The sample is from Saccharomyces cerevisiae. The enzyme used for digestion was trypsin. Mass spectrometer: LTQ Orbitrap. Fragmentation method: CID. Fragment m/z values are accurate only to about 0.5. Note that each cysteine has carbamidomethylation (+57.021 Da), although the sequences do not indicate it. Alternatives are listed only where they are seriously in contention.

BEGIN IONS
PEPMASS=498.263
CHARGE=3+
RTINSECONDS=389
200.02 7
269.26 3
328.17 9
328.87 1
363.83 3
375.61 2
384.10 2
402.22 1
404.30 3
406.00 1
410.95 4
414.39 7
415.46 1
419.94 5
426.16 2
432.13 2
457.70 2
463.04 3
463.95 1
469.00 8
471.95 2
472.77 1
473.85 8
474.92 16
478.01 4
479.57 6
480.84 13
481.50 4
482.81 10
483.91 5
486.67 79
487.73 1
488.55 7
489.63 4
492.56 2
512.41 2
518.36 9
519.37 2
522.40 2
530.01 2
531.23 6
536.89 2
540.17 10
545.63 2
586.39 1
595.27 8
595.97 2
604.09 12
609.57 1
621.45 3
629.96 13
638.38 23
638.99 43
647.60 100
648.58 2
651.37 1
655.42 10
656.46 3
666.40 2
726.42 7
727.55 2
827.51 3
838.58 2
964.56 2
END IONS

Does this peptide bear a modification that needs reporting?
Nope.

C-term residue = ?
R (arginine).

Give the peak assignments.
b3-H2O	269.26
y5^2	328.17
y6^2	363.83
y3	404.30
y7^2	414.39
b8^2	419.94
y12-H2O^3 or y12-NH3^3	469.00
y8-H2O^2	473.85
y12^3	474.92
y8^2	482.81
b9^2	488.55
y4	518.36
y4 iso1	519.37
y9^2	540.17
y10^2	604.09
y5-NH3 or y11-H2O^2	638.38
y11^2	647.60
y5	655.42
y5 iso1	656.46
y6	726.42
y6 iso1	727.55
y7	827.51

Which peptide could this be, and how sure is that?
1. AKSKNHTAHNQTR: very strong

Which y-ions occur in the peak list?
y3, y4, y5, y6, y7, y8, y9, y10, y11 and y12.

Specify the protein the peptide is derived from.
Large ribosomal subunit protein eL29 (RPL29, P05747), residues 2 to 14.

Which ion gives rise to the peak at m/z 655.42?
m/z 655.42, ion y5, the last 5 residues (HNQTR), charge 1+.

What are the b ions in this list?
b8 and b9.